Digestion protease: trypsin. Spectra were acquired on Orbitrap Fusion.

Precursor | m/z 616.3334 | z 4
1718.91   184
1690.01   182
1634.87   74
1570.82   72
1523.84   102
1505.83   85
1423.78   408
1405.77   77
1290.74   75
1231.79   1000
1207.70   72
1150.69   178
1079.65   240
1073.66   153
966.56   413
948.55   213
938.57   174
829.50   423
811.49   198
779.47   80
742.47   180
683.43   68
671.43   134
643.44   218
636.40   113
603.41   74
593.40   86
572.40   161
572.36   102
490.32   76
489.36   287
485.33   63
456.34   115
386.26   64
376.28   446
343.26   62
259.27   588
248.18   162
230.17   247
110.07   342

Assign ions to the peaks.
y1 at 376.28, b7 at 829.50, b8 at 966.56, b13 at 1423.78, imm. H at 110.07, y2 at 489.36, tag ion at 230.17, b9 at 1079.65, a5 at 643.44, b8-H2O at 948.55, b7-H2O at 811.49, b6 at 742.47, b10 at 1150.69, a8 at 938.57, y3-CH4SO at 572.40, b5 at 671.43, y3 at 636.40, b4 at 572.36, b13-H2O at 1405.77, b12-H2O at 1290.74, b15-CH4SO at 1634.87, b11 at 1207.70, b14 at 1570.82, b2 at 386.26, b3 at 485.33

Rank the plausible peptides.
[TMT6plex]-GVVSVASHIAGTDM[Oxidation]QQM[Oxidation]IK[TMT6plex]
Certainty: confident

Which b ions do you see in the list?
b2, b3, b4, b5, b6, b7, b8, b9, b10, b11, b13 and b14.

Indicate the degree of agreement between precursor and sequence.
The mass error is -1.2 ppm, as the calculated m/z is 616.3341.

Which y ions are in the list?
y1, y2 and y3.